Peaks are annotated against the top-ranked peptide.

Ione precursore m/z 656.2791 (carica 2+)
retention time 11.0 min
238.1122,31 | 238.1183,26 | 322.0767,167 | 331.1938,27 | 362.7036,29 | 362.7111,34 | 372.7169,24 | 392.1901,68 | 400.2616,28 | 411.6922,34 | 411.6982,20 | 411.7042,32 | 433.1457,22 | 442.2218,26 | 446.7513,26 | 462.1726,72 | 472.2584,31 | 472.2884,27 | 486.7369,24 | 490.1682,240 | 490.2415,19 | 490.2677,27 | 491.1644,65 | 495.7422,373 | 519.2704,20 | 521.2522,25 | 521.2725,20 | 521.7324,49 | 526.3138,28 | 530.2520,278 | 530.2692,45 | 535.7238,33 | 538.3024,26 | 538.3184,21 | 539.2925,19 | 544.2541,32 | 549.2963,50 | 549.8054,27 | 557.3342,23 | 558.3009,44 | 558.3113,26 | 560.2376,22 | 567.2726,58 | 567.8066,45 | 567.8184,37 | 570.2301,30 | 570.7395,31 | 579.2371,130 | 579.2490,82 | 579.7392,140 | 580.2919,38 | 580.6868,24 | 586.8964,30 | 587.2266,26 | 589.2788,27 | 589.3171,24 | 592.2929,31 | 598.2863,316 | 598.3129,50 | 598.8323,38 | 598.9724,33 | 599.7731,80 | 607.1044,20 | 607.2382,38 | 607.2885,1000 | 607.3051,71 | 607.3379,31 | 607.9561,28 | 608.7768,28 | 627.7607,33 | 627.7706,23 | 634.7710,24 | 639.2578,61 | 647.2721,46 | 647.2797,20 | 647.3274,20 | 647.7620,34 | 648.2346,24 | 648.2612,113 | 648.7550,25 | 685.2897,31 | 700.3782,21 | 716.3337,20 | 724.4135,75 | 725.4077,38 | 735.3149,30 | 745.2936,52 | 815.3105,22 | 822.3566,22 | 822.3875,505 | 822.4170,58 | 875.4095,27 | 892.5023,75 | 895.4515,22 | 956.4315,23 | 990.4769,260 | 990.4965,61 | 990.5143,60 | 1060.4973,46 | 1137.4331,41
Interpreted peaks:
322.0767 b3+
362.7111 y7-H3PO4++
392.1901 b5-H3PO4+
400.2616 y3+
411.6982 y7++
433.1457 internal PS[Phospho]PA
446.7513 y9-H3PO4++
462.1726 a5+
486.7369 y9-H2O++
490.1682 b5+
495.7422 y9++
530.2520 y10-H3PO4++
567.2726 y4+
570.2301 y10-H2O++
579.2371 y10++
579.7392 y10++ M+1
587.2266 b6+
607.2885 precursor-H3PO4++
627.7706 y11++
647.2721 precursor-H2O++
647.3274 b8-H3PO4+
647.7620 precursor-NH3++
724.4135 y7-H3PO4+
745.2936 b8+
822.3875 y7+
875.4095 y8-H2O+
892.5023 y9-H3PO4+
990.4769 y9+
1137.4331 b11+
Plausible peptides:
* GPS[Phospho]PAPASS[Phospho]PKR	95%
Theoretical neutral mass: 1310.5421 Da; Error: +1.2 ppm; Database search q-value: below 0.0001; Taxon: Homo sapiens; Residues whose order the peaks leave open: P4-A5, A7-S8, P10-K11

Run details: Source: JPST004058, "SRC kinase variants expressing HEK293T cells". Sample organism: Homo sapiens. Sample details: strain: HEK293T; material: cell lysate; extract: TiO2 phosphopeptide enrichment. Digestion of the proteins employed trypsin.